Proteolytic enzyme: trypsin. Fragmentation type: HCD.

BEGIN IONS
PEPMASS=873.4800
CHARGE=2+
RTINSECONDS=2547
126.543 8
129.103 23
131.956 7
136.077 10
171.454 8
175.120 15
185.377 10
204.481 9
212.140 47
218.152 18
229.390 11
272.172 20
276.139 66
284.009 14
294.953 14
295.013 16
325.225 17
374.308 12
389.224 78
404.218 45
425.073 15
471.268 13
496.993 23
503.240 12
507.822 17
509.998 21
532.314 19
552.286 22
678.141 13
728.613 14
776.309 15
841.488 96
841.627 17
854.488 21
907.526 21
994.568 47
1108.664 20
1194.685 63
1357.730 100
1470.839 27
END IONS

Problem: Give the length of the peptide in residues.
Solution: The peptide has 15 residues.

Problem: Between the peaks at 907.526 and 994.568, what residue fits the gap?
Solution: Difference 87.042, in line with serine (S) (residue mass 87.032).

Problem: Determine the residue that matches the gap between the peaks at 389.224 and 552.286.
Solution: A gap of 163.062 fits tyrosine (Y), residue mass 163.063.

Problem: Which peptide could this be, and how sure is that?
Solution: M(+15.99)KLYSLSVLYKGEAK 99%

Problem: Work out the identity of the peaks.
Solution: 129.103 (y1-H2O) | 136.077 (Imm-Y) | 212.140 (b2-CH4SO) | 218.152 (y2) | 276.139 (b2) | 325.225 (b3-CH4SO) | 389.224 (b3) | 404.218 (y4) | 532.314 (y5) | 552.286 (b4) | 841.488 (p-CH4SO++) | 907.526 (y8) | 994.568 (y9) | 1194.685 (y11) | 1357.730 (y12) | 1470.839 (y13)

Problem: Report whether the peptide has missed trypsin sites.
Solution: After K2 and K11; 2 in total.

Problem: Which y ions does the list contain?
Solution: y2, y4, y5, y8, y9, y11, y12 and y13.

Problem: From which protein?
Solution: Synaptobrevin homolog YKT6 (YKT6, O15498), residues 1 to 15.

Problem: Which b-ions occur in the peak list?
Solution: b2, b3 and b4.